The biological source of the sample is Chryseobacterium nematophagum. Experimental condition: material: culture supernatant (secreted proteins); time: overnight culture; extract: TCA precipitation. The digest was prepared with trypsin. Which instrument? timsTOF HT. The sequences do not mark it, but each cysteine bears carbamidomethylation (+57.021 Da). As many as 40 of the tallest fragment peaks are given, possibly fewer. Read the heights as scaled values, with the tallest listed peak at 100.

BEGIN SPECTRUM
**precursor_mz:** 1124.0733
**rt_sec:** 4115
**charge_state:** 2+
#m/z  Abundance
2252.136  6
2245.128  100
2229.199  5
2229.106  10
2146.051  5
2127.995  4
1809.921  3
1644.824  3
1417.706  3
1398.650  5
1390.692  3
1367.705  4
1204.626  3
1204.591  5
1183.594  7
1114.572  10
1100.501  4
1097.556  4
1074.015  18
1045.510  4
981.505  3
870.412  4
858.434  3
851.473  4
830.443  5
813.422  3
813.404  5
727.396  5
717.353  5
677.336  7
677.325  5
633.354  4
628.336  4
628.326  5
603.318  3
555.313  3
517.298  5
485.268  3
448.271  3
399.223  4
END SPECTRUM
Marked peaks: y4 = 448.271 | b6 = 603.318 | y6 = 633.354 | b7 = 717.353 | b8-NH3 = 813.422 | b8 = 830.443 | y8 = 851.473 | y17++ = 858.434 | y12 = 1183.594 | y14 = 1417.706 | y16 = 1644.824
Candidates, best first: {"VDFLGANLSFSSTGAFANTLSK": "probable"}
Modified residues: none | Formula: C101H155N25O33 | Calculated mass: 2246.1219 Da | Error: +4.5 ppm | Explained intensity: 15% | Bond coverage: 8 of 21 | Measured neutral mass: 2246.132 Da | Order not shown by the fragments: V1-G5, S9-F10, S11-G14, A15-F16, A17-N18, T19-K22